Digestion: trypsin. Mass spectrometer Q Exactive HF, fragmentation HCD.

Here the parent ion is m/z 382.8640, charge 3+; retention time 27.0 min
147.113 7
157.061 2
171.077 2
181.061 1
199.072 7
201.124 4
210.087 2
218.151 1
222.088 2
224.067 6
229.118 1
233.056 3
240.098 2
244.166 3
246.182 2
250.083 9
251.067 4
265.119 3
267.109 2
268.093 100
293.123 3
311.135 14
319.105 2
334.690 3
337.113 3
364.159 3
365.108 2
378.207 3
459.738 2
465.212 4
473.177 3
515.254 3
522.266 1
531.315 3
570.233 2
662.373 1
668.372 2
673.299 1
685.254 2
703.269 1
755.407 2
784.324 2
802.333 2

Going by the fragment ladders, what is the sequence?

The precursor at m/z 382.8640, charge 3+, has a neutral mass of 1145.570 Da.

y series read C-terminus first; origin at water plus a proton (19.018):
y1 147.113: +128.095 = K
y2 246.182: +99.069 = V
y ion 531.315: +285.133 = possibly E + R, or V + W (order not shown)
y ion 668.372: +137.057 = H
y ion 755.407: +87.035 = S
Last y ion to whole peptide (MH+): 391.17 = a gap that this step does not resolve

From the N-terminus, the b series, with one proton (1.007) as its origin:
b2 229.118: +228.111 = possibly D + L/I, or E + V, or M + P (order not shown)
b ion 673.299: +444.181 = a gap that this step does not resolve
b ion 802.333: +129.034 = E
Final b -> MH+ less water: 326.23 = a gap that this step does not resolve

b 229.118 plus y 755.407 differs from the neutral mass plus two protons by 163.06 = Y
b 673.299 plus y 531.315 differs from the neutral mass plus two protons by 57.03 = G
b 802.333 plus y 246.182 differs from the neutral mass plus two protons by 99.07 = V

So far the sequence reads [gap 228.111]YSHGEVVK, with masses in place of the unread parts.

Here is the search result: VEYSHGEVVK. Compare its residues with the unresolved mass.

VE weighs 228.111, for the gap of 228.111.
The peptide's calculated mass is 1145.572 Da.

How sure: 0.99
Identified fragments: {"y1": 147.11, "y2": 246.18, "y5": 531.32, "y6": 668.37, "y6++": 334.69, "y7": 755.41, "y7++": 378.21, "y8++": 459.74, "b2": 229.12, "b6": 673.30, "b7": 802.33, "y9-H2O++": 515.25, "b7-H2O": 784.32, "a2": 201.12}